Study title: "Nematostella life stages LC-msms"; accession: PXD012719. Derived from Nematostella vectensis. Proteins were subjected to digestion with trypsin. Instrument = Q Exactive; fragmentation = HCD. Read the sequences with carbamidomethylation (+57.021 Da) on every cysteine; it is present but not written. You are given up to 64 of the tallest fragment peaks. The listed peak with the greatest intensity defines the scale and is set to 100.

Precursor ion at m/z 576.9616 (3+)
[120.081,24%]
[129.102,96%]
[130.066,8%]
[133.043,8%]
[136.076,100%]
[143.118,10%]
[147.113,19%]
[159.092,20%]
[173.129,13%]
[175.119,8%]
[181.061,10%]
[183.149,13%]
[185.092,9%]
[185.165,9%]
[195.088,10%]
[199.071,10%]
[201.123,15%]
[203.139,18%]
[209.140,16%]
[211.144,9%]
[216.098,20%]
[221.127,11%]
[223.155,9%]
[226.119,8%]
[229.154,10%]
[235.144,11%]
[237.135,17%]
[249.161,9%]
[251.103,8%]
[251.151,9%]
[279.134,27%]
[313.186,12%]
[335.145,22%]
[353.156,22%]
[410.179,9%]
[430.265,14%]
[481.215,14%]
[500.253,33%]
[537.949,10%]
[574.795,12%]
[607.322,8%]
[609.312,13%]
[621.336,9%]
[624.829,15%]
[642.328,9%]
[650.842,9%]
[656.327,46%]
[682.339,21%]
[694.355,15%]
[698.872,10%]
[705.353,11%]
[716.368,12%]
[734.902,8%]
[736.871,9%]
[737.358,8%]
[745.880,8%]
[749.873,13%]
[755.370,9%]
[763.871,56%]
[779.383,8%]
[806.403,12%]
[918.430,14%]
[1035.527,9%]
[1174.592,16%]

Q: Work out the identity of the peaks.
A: 203.14 (y2 +LA), 216.10 (b2 +SQ), 353.16 (b3 +H), 410.18 (b4 +G), 481.22 (b5 +A), 609.31 (b6 +K), 624.83 (b11++), 682.34 (b12++ +D), 763.87 (b13++ +Y), 199.07 (b2-NH3), 335.15 (b3-H2O), 755.37 (int(PLKWDD)), 136.08 (Imm-Y), 159.09 (Imm-W)

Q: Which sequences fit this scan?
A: SQHGAKPLKWDDYLA, secure